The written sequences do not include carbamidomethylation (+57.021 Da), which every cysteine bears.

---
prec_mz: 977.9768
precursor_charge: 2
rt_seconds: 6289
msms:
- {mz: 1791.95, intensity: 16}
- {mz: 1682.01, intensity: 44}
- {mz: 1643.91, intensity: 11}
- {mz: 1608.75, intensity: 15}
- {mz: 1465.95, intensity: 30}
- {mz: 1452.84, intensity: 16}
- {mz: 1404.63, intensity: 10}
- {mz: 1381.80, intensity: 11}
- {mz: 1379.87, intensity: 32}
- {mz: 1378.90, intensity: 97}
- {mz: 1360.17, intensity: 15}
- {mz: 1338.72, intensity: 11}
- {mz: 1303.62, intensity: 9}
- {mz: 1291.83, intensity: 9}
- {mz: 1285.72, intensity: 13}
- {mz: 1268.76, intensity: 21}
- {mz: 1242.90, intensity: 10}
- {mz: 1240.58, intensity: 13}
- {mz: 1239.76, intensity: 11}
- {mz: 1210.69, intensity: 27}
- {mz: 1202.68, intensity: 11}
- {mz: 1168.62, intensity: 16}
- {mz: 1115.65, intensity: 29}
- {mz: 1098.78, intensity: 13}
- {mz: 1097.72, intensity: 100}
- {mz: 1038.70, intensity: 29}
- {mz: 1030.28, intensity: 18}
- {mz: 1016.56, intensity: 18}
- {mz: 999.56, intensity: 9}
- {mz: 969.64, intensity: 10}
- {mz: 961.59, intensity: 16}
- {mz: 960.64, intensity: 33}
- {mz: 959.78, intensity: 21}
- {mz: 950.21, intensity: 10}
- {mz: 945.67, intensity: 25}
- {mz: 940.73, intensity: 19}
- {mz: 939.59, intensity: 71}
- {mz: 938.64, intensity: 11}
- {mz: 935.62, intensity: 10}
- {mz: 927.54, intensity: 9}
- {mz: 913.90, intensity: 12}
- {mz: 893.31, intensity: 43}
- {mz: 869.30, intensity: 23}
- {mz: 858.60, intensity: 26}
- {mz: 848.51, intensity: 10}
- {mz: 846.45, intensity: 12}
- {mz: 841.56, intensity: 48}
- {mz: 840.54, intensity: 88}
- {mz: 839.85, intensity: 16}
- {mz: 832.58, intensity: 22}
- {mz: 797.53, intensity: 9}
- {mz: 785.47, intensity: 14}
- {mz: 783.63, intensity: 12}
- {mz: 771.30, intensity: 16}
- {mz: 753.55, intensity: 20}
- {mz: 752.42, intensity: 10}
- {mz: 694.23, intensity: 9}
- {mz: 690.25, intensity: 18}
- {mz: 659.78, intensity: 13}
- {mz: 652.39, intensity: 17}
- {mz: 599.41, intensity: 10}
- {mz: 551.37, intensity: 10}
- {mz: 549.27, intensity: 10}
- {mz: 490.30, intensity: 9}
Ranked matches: {"LCSESPENVVSTTGFSIK": 0.99}
Elemental formula: C83H135N21O31S
Calculated mass: 1953.9354 Da
Intensity explained: 50%
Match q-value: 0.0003
Neutral mass: 1953.939 Da
Residues the ladder does not order: L1-C2, S3-E4, P6-N8, G14-F15, S16-K18
Fragment annotation:
ion	m/z
y5	551.37
y6	652.39
y7	753.55
y8	840.54
y9	939.59
y10	1038.70
y13	1378.90
y13++	690.25
y14	1465.95
y16	1682.01
b4	490.30
b9	1016.56
b10	1115.65
b11	1202.68
b12	1303.62
b13	1404.63
b15	1608.75
b7-H2O	785.47
b9-NH3	999.56
b12-H2O	1285.72
b17-NH3	1791.95
a5	549.27
y8 isotope	841.56
y9 isotope	940.73
y13 isotope	1379.87

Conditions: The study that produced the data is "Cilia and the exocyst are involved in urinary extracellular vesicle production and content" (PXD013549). Sample: Canis lupus familiaris. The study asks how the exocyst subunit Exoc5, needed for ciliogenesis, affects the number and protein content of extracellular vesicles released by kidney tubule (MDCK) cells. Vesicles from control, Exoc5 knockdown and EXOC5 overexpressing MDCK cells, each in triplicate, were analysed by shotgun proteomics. The sample: strain: MDCK; material: extracellular vesicles from conditioned medium; medium: MEM with 5% exosome-depleted FBS; extract: ultracentrifugation pellet, tryptic digest. Proteins were digested with trypsin. Instrument | LTQ Orbitrap Elite. MS2 resolution: low (0.5 m/z tolerance).